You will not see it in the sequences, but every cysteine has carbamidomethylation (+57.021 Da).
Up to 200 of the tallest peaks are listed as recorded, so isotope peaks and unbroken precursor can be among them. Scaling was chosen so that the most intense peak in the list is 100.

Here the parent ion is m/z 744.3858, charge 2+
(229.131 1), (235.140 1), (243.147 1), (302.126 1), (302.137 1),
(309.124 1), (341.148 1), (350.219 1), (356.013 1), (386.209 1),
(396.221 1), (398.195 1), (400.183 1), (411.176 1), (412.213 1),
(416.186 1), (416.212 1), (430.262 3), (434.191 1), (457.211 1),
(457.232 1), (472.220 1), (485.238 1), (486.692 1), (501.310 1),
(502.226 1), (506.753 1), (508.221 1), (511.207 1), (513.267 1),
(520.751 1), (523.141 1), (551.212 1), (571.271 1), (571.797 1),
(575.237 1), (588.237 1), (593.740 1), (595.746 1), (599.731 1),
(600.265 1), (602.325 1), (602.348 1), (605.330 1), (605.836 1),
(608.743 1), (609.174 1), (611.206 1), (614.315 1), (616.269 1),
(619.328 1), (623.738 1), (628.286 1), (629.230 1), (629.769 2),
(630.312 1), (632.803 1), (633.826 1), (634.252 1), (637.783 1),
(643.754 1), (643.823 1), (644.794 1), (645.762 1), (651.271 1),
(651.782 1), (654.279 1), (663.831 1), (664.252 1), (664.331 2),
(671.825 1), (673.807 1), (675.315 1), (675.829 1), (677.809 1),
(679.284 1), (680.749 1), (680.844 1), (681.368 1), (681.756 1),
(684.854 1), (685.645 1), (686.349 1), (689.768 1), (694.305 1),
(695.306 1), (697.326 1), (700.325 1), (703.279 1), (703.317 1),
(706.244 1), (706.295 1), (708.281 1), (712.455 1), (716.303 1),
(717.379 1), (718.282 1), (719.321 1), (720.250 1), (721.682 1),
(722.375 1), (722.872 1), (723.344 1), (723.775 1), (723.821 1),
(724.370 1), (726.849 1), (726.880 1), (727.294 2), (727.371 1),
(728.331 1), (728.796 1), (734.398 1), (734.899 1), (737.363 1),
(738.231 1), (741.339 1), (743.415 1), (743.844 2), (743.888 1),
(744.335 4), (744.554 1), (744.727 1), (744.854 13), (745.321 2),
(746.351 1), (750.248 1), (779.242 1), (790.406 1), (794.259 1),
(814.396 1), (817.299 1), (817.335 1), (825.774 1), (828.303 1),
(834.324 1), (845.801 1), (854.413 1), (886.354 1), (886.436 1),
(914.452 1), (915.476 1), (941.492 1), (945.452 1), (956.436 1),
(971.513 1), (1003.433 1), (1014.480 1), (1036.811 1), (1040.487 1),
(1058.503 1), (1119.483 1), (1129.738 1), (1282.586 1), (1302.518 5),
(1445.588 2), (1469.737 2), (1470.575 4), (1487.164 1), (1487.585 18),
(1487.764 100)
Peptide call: TRDELAAETAPSVK
Estimated confidence: 0.60
Assignments:
  430.262 y4
  485.238 b9-H2O 2+
  501.310 y5
  502.226 b4
  520.751 b10-H2O 2+
  602.348 y6
  684.854 y13-H2O 2+
  686.349 b6
  886.436 b8
  1040.487 b10-H2O
  1058.503 b10
  1487.764 prec

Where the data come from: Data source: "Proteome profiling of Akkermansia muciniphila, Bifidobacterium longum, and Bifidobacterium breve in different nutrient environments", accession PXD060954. The biological source of the sample is Akkermansia muciniphila ATCC BAA-835. Conditions of this sample: strain: ATCC BAA-835; treatment: monoculture; medium: BHI base medium; material: cell pellet; time: 24 h. Enzymatic digestion was performed using trypsin. For these measurements the instrument was timsTOF Pro.